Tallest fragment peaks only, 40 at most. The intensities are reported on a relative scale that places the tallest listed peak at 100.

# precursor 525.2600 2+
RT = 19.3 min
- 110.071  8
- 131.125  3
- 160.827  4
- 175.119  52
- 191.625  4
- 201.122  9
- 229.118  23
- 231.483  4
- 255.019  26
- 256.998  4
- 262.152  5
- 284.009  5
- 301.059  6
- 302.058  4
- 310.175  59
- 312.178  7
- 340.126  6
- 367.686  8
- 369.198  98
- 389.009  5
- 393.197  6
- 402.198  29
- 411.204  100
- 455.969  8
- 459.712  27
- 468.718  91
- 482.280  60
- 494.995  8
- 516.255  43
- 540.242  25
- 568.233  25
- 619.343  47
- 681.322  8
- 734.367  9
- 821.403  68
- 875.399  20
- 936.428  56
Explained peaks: 175.119 -> y1 | 312.178 -> y2 | 369.198 -> y3 | 482.280 -> y4 | 619.343 -> y5 | 310.175 -> y5^2 | 734.367 -> y6 | 367.686 -> y6^2 | 821.403 -> y7 | 411.204 -> y7^2 | 936.428 -> y8 | 468.718 -> y8^2 | 229.118 -> b2 | 568.233 -> b5 | 681.322 -> b6 | 875.399 -> b8 | 402.198 -> y7-18^2 | 459.712 -> y8-18^2 | 201.122 -> a2 | 540.242 -> a5 | 516.255 -> p-18^2 | 340.126 -> internal SDH | 110.071 -> H immonium
Rank 1: IDSDHLGHR, 99%
Modified residues: none; Molecular formula: C43H68N16O15; Error: +0.4 ppm; Source protein: Bifunctional coenzyme A synthase (COASY, Q13057); Residues: 386-394; Stretches of unproven order: none

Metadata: The sample was taken from Homo sapiens. Fragmentation mode: HCD.